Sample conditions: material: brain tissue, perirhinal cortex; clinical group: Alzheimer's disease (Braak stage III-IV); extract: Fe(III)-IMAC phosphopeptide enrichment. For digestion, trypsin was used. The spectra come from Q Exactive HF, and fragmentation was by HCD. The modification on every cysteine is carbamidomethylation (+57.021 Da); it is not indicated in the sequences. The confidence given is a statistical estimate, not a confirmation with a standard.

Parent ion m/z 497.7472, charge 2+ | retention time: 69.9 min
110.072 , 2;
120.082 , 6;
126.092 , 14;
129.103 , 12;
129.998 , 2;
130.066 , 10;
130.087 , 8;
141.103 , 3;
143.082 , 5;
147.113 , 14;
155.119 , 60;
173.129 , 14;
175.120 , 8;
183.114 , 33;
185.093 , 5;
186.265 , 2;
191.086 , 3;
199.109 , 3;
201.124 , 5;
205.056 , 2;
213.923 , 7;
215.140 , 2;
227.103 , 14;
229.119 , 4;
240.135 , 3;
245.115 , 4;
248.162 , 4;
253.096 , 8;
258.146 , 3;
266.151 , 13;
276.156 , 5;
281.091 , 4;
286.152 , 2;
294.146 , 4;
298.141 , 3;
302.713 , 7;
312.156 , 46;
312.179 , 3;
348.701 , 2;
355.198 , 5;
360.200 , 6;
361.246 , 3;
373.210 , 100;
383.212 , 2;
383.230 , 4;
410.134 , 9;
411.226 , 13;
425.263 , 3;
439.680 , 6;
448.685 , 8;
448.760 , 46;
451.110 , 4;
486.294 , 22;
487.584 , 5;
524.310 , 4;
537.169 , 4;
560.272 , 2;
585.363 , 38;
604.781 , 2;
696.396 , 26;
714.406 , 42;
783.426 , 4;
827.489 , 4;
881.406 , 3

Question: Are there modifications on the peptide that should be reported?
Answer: Yep: phosphorylation on S1.

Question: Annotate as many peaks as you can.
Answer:
ion	m/z
y1-H2O	129.103
y1-NH3	130.087
y1	147.113
b2-H3PO4	183.114
internal PE-CO	199.109
internal EV-CO	201.124
internal PE	227.103
internal EV	229.119
a2	253.096
y2-H2O	258.146
y2	276.156
b2	281.091
b3-H3PO4	312.156
y6-H2O 2+	348.701
y3-H2O	355.198
y3	373.210
b3	410.134
b4-H3PO4	411.226
precursor-H3PO4 2+	448.760
y4	486.294
b5-H3PO4	524.310
y5	585.363
y6-H2O	696.396
y6	714.406
y7	827.489

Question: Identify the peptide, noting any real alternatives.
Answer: S[Phospho]LEVIPEK
Probability: 99%
Not ruled out: none close

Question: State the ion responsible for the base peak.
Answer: The peak at m/z 373.210 belongs to y3, i.e. the last 3 residues (PEK), charge 1+.

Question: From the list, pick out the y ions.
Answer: y1, y2, y3, y4, y5, y6 and y7.